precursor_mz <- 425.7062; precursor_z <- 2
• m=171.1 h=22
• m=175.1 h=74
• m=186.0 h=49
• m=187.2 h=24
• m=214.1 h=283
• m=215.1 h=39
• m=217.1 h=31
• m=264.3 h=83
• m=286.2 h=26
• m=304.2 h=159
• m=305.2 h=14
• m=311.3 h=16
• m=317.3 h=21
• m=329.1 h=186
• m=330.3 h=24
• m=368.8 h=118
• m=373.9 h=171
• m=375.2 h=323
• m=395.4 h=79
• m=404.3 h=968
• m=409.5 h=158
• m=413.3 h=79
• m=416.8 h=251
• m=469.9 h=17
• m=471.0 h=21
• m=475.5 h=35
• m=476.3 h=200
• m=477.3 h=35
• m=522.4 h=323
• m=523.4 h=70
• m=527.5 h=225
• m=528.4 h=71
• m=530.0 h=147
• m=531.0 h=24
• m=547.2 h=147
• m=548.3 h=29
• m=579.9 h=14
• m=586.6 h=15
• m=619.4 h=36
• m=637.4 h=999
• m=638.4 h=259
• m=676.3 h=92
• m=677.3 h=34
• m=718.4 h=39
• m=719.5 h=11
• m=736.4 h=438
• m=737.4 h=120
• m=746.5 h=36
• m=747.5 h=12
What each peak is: 175.1 y1, 304.2 y2, 375.2 y3, 522.4 y4, 637.4 y5, 736.4 y6, 368.8 y6²⁺, 214.1 b2, 329.1 b3, 476.3 b4, 547.2 b5, 676.3 b6, 286.2 y2-H2O, 718.4 y6-H2O, 416.8 precursor-H2O²⁺, 477.3 b4 M+1, 523.4 y4 M+1, 548.3 b5 M+1, 638.4 y5 M+1, 677.3 b6 M+1, 737.4 y6 M+1
What it could be:
1) [Carbamyl]-AVDFAER - 90%
Mods: carbamylation on the N-terminus | Precursor error: -0.3 ppm | Matched intensity: 63% | Bonds covered: 6 of 6 | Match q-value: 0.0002 | Precursor neutral mass: 849.398 Da | Residues the ladder does not order: none

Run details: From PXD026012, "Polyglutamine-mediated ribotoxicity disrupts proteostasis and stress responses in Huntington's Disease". Organisms in this study: Homo sapiens and Mus musculus. Recorded for this sample: method: CID, ion trap MS/MS peak list (MaxQuant). Cleaved with trypsin. Fragment masses are of low resolution, good to about 0.5 m/z.